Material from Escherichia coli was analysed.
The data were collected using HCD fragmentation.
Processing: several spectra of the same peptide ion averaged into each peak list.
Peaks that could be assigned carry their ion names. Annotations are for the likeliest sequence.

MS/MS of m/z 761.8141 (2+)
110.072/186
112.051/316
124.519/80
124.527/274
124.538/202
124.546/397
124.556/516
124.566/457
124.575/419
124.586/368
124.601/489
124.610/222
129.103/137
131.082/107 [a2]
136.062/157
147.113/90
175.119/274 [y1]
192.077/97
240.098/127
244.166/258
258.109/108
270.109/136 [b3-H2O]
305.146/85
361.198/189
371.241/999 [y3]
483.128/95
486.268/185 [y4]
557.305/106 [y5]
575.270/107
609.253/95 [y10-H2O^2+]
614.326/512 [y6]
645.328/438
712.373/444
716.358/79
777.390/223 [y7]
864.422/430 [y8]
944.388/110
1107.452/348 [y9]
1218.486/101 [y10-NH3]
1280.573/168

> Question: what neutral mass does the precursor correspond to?
Mass (neutral) 1521.614 Da, computed as (m/z − 1.00728) × 2.

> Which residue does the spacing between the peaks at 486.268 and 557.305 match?
The gap amounts to 71.037; the matching residue is alanine (A) at residue mass 71.037.

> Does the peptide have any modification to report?
Yes, it bears phosphorylation on Y5.

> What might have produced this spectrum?
#1 ASEQY(+79.97)SYGADPVR, fairly high